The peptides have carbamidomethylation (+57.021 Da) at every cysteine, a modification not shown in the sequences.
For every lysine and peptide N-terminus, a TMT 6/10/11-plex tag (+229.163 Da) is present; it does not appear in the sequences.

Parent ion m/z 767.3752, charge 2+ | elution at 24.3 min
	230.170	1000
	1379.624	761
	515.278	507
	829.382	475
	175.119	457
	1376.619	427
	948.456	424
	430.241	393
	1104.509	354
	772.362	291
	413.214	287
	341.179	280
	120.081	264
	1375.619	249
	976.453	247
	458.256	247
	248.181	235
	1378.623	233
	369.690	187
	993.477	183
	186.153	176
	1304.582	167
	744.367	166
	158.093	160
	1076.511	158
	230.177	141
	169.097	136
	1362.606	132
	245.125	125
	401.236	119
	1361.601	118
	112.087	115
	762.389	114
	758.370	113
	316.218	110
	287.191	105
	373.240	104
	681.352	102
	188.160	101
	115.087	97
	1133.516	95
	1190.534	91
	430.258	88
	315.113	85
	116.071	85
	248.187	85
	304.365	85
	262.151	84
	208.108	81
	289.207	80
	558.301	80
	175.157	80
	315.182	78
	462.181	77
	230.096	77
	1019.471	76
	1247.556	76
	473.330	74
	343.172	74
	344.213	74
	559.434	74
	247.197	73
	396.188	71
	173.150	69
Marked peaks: 175.12 (y(1)), 262.15 (y(2)), 430.24 (y(4)), 558.30 (y(5)), 762.39 (y(7)), 1019.47 (y(9)), 1133.52 (y(11)), 1190.53 (y(12)), 1247.56 (y(13)), 287.19 (b(1)), 344.21 (b(2)), 401.24 (b(3)), 458.26 (b(4)), 515.28 (b(5)), 772.36 (b(7)), 829.38 (b(8)), 976.45 (b(9)), 1104.51 (b(10)), 158.09 (y(1)-17), 245.13 (y(2)-17), 413.21 (y(4)-17), 316.22 (a(2)), 373.24 (a(3)), 430.26 (a(4)), 744.37 (a(7)), 948.46 (a(9)), 1076.51 (a(10)), 758.37 (p-18^2), 169.10 (int(PA)), 315.11 (int(GPC)), 462.18 (int(PCGF)), 112.09 (imm R-17), 120.08 (imm F), 230.17 (whole tag)
Plausible peptides:
1. GGGGGPCGFQPASR - confident, 99%
Modifications: only the fixed ones
Molecular formula: C61[13C]4H101N20[15N]O20S
Monoisotopic mass: 1532.7357 Da
Mass error: +0.1 ppm
Share of listed intensity explained: 61%
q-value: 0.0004
Taxon: Homo sapiens
Precursor neutral mass: 1532.736 Da

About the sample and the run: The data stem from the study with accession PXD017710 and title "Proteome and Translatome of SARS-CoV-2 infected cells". Origin (species): Homo sapiens. Conditions of this sample: run type: fraction series; material: cells; fraction: 5. The proteins underwent trypsin digestion. Spectra from Q Exactive HF, fragmentation method HCD.